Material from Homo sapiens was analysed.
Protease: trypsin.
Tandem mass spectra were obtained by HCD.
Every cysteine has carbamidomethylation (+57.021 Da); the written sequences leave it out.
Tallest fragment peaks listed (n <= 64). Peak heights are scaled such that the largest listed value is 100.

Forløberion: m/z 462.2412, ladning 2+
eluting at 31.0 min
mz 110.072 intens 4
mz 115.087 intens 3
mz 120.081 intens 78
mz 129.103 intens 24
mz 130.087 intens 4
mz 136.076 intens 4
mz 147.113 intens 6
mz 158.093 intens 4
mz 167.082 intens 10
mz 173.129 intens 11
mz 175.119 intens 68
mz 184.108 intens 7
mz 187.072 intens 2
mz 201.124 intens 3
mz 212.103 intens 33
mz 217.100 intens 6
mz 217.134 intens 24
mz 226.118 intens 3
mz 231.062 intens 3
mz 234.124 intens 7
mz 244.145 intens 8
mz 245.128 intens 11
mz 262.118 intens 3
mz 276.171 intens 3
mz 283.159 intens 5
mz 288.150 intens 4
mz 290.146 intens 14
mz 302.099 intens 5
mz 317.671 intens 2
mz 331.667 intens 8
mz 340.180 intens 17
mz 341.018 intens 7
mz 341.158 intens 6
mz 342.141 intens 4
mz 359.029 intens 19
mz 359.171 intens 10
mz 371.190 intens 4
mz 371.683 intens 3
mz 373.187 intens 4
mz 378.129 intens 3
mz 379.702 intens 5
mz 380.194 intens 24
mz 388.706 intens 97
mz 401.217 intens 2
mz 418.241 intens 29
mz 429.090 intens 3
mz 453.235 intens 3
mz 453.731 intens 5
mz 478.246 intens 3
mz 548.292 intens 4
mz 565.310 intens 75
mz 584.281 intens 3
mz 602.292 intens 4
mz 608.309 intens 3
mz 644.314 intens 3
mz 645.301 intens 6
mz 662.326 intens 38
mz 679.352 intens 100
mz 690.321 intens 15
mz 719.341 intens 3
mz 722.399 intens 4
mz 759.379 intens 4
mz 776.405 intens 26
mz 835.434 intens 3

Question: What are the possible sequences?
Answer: FPNFKDR - 0.99

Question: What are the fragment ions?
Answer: 120.08 -> F immonium | 158.09 -> y1-NH3 | 175.12 -> y1 | 184.11 -> internal PN-CO | 212.10 -> internal PN | 217.13 -> a2 | 234.12 -> internal NF-CO | 245.13 -> b2 | 262.12 -> internal NF | 276.17 -> internal FK | 283.16 -> y4++ | 290.15 -> y2 | 317.67 -> b5++ | 331.67 -> y5-NH3++ | 340.18 -> y5++ | 341.16 -> b3-H2O | 342.14 -> b3-NH3 | 359.17 -> b3 | 379.70 -> y6-H2O++ | 380.19 -> y6-NH3++ | 388.71 -> y6++ | 401.22 -> y3-NH3 | 418.24 -> y3 | 453.24 -> prec-H2O++ | 453.73 -> prec-NH3++ | 565.31 -> y4 | 602.29 -> internal PNFKD | 662.33 -> y5-NH3 | 679.35 -> y5 | 759.38 -> y6-NH3 | 776.41 -> y6